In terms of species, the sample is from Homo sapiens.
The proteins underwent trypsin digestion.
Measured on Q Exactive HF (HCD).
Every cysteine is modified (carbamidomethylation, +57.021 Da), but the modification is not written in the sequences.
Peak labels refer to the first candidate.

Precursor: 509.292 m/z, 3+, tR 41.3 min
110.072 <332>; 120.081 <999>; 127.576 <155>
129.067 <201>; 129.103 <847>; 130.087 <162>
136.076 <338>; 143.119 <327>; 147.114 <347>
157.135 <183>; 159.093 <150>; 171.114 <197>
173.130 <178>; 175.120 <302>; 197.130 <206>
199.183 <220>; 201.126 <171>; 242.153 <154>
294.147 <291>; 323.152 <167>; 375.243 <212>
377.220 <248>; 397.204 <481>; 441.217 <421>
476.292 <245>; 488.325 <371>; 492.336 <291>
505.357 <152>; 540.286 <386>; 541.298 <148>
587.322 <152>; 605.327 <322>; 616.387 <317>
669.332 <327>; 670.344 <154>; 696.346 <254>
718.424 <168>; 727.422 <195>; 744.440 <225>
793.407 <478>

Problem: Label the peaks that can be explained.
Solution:
ion	m/z
Imm-F	120.081
y1-H2O	129.103
y3	441.217
y4	540.286
b4	488.325
y1	147.114
y5	669.332
y5-CH4SO	605.327
b5	616.387
y2	294.147
y3-CH4SO	377.220
y4-CH4SO	476.292
b6	744.440
b3	375.243
b6-NH3	727.422
y1-NH3	130.087

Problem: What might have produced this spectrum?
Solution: KVFLQQLEVFM[Oxidation]K, probability 0.99

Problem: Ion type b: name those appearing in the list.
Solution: b3, b4, b5 and b6.

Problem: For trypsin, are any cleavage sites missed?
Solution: The count is 1, after K1.

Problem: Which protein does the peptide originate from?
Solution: Betaine--homocysteine S-methyltransferase 1 (BHMT, Q93088), residues 139 to 150.